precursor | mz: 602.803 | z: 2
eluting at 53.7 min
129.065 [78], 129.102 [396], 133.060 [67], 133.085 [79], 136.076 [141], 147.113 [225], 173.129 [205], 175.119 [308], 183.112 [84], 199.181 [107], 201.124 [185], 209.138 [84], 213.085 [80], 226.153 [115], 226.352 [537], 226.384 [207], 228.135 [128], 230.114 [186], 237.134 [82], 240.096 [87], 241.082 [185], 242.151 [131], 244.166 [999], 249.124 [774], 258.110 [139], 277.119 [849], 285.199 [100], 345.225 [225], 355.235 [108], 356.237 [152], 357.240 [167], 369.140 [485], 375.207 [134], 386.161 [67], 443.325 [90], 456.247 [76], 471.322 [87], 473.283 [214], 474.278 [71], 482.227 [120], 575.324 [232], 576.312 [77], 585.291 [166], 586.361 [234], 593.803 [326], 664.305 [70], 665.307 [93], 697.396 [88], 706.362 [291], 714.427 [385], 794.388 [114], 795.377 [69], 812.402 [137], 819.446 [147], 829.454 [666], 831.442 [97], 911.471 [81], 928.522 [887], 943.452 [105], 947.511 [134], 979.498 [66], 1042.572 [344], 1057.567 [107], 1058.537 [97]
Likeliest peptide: QEQLMSLMPK [very likely]
PTMs: none
Calculated mass: 1203.5992 Da
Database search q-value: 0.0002
Order not fixed by the main ion series: Q1-E2, S6-L7
Identified fragments: {"y2": 244.166, "b3-NH3": 369.140, "y1-H2O": 129.102, "parent-H2O++": 593.803, "y6": 706.362, "y5": 575.324, "y1": 147.113, "a2": 230.114, "b2-NH3": 241.082, "y7": 819.446, "b2": 258.110, "b7-H2O": 812.402, "y3": 375.207, "y8": 947.511, "b4-NH3": 482.227, "y2-H2O": 226.153, "b8-H2O": 943.452, "y9-H2O": 1058.537, "b2-H2O": 240.096, "b3": 386.161}

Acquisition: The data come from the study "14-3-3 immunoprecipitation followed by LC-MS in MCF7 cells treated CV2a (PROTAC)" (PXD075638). Sampled organism(s): Homo sapiens. The protease here was trypsin. Data were collected with HCD fragmentation on Orbitrap Exploris 480.